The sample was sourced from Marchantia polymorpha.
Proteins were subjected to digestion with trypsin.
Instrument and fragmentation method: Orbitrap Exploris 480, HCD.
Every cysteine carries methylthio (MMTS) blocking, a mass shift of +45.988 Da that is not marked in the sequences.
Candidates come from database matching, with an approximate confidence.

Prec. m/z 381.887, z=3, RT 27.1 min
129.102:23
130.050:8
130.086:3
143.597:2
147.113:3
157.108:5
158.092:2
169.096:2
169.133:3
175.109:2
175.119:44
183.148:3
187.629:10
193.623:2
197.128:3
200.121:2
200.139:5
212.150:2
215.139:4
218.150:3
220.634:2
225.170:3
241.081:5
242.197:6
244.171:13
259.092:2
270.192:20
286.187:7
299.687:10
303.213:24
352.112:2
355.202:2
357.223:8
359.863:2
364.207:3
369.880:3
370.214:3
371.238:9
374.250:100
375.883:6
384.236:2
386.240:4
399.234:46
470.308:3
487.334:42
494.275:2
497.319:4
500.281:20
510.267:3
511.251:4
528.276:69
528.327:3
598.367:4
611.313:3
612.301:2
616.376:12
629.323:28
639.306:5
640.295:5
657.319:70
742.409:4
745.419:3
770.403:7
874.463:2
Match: RLEEELAKR, probability 99%
Formula: C48H86N16O16; Theoretical neutral mass: 1142.6408 Da; Intensity explained: 87%; Bond coverage: 8 of 8; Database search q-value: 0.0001; Precursor neutral mass: 1142.639 Da; Order taken from the database: none
Identified fragments: y3 374.250, b5 657.319, b4 528.276, b3 399.234, y1 175.119, y4 487.334, a5 629.323, y2 303.213, a4 500.281, b2 270.192, y4^2+ 244.171, y5 616.376, y5-18^2+ 299.687, y3^2+ 187.629, a3 371.238, y3-17 357.223, b6 770.403, y2-17 286.187, precursor-18^3+ 375.883, a2 242.197, int(EE-18) 241.081, b5-18 639.306, int(AK) 200.139, y1-18 157.108, b5-17 640.295, y5-18 598.367, b4-17 511.251, a6 742.409, y6 745.419, y6-18^2+ 364.207, y4-17 470.308, b4-18 510.267, y8^2+ 494.275, int(EE) 259.092, y2-17^2+ 143.597, y1-17 158.092, y7 874.463, b3^2+ 200.121